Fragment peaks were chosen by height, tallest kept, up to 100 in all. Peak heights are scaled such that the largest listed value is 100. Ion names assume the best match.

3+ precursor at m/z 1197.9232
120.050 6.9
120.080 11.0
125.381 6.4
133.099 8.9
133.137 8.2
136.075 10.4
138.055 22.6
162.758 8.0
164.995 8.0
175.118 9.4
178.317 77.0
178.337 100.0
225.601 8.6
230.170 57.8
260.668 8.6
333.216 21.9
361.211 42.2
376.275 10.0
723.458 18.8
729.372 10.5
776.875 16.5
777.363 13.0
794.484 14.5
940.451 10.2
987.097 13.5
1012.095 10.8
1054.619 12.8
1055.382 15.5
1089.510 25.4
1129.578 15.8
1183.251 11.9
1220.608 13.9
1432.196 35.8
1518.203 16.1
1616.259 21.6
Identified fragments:
m/z 175.118: y(1) +R
m/z 1129.578: y(10)
m/z 1220.608: y(21) 2+
m/z 1432.196: y(24) 2+ +FFE
m/z 1518.203: y(26) 2+ +GD
m/z 1616.259: y(28) 2+ +PV
m/z 361.211: b(1) +[TMT6plex]-M
m/z 729.372: b(5)
m/z 776.875: b(11) 2+
m/z 940.451: b(14) 2+ +TPE
m/z 1089.510: b(17) 2+ +GLQ
m/z 333.216: a(1)
m/z 120.080: F immonium
m/z 230.170: whole tag
Putative peptide: [TMT6plex]-MPVGDFFEERDTPEGLQWVQLSAEEIPSR 90%
Chemical formula: C157[13C]4H244N39[15N]O51S; Calculated monoisotopic mass: 3590.7554 Da; Precursor error: -2.1 ppm; Cleavages seen: 9 of 28; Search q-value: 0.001; Protein: Bromodomain adjacent to zinc finger domain protein 2A (BAZ2A, Q9UIF9); Residues: 616-644; Measured neutral mass: 3590.748 Da

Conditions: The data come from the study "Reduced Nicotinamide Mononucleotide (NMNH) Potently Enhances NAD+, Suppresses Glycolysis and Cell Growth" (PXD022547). Sample organism: Homo sapiens. Experimental condition: material: cultured cells. Proteolytic enzyme: trypsin. Fragmentation: HCD; instrument: Orbitrap Fusion Lumos.